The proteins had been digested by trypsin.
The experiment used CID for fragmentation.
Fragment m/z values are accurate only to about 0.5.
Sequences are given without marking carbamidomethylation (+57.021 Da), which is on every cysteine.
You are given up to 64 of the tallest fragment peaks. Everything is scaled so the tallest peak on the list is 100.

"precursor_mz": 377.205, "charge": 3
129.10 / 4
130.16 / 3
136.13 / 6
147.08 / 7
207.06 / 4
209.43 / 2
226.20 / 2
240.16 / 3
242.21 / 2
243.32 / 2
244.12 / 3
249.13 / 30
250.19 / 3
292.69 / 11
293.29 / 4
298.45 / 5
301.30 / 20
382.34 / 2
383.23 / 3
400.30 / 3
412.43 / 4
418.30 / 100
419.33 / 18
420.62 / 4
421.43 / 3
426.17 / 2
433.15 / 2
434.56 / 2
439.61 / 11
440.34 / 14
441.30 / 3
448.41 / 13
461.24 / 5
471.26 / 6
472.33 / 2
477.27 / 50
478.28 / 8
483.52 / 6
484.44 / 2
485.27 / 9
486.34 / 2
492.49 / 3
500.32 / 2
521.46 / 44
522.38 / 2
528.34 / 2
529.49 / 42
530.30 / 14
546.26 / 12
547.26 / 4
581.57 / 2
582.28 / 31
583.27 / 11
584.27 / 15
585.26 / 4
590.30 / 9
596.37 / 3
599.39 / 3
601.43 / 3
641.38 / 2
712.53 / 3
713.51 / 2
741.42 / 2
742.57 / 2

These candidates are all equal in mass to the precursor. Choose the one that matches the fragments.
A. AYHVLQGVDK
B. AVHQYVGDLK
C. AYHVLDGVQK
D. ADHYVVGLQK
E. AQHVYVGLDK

The answer is AYHVLQGVDK, option A. Matches (b and y ions) = 12 for A, 5 for B, 8 for C, 7 for D and 5 for E.

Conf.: 0.99
Fragment matches:
* 418.30 = y4
* 529.49 = y9^2+
* 419.33 = y4 isotope
* 584.27 = b5
* 448.41 = y8^2+
* 546.26 = y5
* 292.69 = b5^2+
* 147.08 = y1
* 136.13 = Y immonium
* 471.26 = b4
* 207.06 = a2
* 547.26 = y5 isotope
* 585.26 = b5 isotope
* 129.10 = y1-H2O
* 244.12 = y2-H2O
* 641.38 = y6-H2O
* 472.33 = b4 isotope